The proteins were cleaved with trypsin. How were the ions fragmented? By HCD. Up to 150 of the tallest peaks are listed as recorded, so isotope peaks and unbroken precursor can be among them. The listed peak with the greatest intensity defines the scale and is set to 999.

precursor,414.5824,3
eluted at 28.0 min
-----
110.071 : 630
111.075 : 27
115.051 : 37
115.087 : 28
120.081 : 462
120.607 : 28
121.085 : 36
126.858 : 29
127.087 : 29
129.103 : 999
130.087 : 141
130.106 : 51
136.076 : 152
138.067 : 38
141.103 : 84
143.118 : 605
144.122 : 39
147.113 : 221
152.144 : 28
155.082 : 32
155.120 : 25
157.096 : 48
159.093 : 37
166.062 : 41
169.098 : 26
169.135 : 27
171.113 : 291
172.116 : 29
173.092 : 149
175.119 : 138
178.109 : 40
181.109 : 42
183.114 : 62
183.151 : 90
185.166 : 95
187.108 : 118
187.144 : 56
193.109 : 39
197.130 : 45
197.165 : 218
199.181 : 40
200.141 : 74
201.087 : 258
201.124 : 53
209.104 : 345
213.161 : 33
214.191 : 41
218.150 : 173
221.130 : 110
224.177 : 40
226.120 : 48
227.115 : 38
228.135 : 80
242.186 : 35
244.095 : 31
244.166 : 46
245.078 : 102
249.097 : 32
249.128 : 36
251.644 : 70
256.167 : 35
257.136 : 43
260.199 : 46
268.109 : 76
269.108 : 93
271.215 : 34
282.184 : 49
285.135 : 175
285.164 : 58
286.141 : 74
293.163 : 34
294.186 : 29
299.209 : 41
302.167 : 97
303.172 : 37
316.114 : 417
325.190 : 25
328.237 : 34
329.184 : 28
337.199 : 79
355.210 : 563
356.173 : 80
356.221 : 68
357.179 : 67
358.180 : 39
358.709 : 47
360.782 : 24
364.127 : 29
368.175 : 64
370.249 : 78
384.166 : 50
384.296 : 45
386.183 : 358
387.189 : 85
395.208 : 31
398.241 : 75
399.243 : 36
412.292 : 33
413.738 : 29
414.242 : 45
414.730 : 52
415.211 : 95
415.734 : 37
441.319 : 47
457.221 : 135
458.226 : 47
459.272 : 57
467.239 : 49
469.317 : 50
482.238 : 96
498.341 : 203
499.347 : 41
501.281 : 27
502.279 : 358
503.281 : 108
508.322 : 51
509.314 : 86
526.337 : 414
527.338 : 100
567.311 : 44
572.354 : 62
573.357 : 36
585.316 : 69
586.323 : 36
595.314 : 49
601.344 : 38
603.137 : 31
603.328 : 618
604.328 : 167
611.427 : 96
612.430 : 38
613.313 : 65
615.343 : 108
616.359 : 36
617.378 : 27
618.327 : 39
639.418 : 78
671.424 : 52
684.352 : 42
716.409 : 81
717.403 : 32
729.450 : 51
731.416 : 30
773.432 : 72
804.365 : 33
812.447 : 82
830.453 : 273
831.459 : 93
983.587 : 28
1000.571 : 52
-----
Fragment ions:
  147.113 y(1)
  218.150 y(2)
  355.210 y(3)
  178.109 y(3)^2
  502.279 y(4)
  251.644 y(4)^2
  603.328 y(5)
  302.167 y(5)^2
  716.409 y(6)
  358.709 y(6)^2
  773.432 y(7)
  830.453 y(8)
  1000.571 y(10)
  242.186 b(2)
  299.209 b(3)
  412.292 b(4)
  469.317 b(5)
  526.337 b(6)
  639.418 b(7)
  129.103 y(1)-H2O
  130.087 y(1)-NH3
  200.141 y(2)-H2O
  201.124 y(2)-NH3
  337.199 y(3)-H2O
  585.316 y(5)-H2O
  293.163 y(5)-H2O^2
  812.447 y(8)-H2O
  224.177 b(2)-H2O
  282.184 b(3)-NH3
  141.103 b(3)-H2O^2
  508.322 b(6)-H2O
  509.314 b(6)-NH3
  214.191 a(2)
  271.215 a(3)
  384.296 a(4)
  441.319 a(5)
  498.341 a(6)
  611.427 a(7)
  115.051 int(GG)
  143.118 int(IG-CO)
  171.113 int(IG)
  181.109 int(HA-CO)
  209.104 int(HA)
  228.135 int(GLG)
  285.135 int(FH)
  329.184 int(GGLT)
  356.173 int(FHA)
  368.175 int(TFH-H2O)
  386.183 int(TFH)
  457.221 int(TFHA)
  110.071 Imm-H
  120.081 Imm-F
  111.075 Imm-H iso1
  121.085 Imm-F iso1
  130.106 y(1)-H2O iso1
  144.122 int(IG-CO) iso1
  172.116 int(IG) iso1
  286.141 int(FH) iso1
  387.189 int(TFH) iso1
  458.226 int(TFHA) iso1
  499.347 a(6) iso1
  503.281 y(4) iso1
  527.338 b(6) iso1
  586.323 y(5)-H2O iso1
  604.328 y(5) iso1
  612.430 a(7) iso1
  831.459 y(8) iso1
Proposed peptide: KIGLGGLTFHAK
Confidence in the match: 0.99
Mods: none
Elemental formula: C58H96N16O14
Precursor mass error: -3.1 ppm
Cleavages seen: 10 of 11
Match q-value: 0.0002
Stretches of unproven order: K1-I2